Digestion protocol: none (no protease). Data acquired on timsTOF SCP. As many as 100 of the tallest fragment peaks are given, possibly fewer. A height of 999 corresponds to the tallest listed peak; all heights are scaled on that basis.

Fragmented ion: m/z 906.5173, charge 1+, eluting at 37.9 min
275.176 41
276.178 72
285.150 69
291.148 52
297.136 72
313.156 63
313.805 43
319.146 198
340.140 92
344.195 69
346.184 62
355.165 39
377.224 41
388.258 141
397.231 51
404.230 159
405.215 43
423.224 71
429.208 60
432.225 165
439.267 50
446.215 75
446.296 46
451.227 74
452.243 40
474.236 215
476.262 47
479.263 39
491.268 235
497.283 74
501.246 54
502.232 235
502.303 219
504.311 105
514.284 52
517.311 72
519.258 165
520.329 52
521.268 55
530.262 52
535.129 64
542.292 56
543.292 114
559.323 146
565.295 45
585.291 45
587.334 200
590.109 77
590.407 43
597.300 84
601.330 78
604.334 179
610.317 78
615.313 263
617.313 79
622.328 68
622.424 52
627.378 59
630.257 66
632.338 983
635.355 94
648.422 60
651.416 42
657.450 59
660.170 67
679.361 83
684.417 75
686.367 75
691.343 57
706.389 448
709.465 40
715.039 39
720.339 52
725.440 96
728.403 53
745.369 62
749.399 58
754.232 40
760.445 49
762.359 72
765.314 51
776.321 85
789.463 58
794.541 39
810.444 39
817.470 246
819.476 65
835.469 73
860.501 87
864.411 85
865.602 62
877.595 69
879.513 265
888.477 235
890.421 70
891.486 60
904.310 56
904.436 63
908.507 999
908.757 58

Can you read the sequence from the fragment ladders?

The precursor has m/z 906.5173 and charge 1+, which gives a neutral mass of 905.510 Da.

y ladder (C-terminus first), start = water + proton (19.018):
y ion 275.176: +256.158 = perhaps K + Q (order unknown)
y ion 388.258: +113.082 = L/I
y ion 502.303: +114.045 = N
y ion 559.323: +57.020 = G
y ion 706.389: +147.066 = F
y ion 819.476: +113.087 = L/I
Between the last y ion and the whole peptide (MH+): 87.04 = S

b series, N-terminal residue first, counted from a proton (1.007):
b ion 405.215: +404.208 = a gap, not read here
b ion 519.258: +114.043 = N
b ion 632.338: +113.080 = L/I
b ion 760.445: +128.107 = K
b ion 817.470: +57.025 = G
From the final b ion to the full peptide (MH+, water subtracted): 71.04 = A

The peptide SLFGNIKGA is the match, with a theoretical mass of 905.497 Da. The masses do not tell L from I, so that choice is not read from the ladders.

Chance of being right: 0.99
Peak annotations: y3 at 275.176, y4 at 388.258, y5 at 502.303, y6 at 559.323, y7 at 706.389, y8 at 819.476, b4 at 405.215, b5 at 519.258, b6 at 632.338, b7 at 760.445, b8 at 817.470, y6-NH3 at 542.292, b5-H2O at 501.246, b5-NH3 at 502.232, b6-NH3 at 615.313, a4 at 377.224, a5 at 491.268, a8 at 789.463, int. FGN at 319.146, int. LFGN at 432.225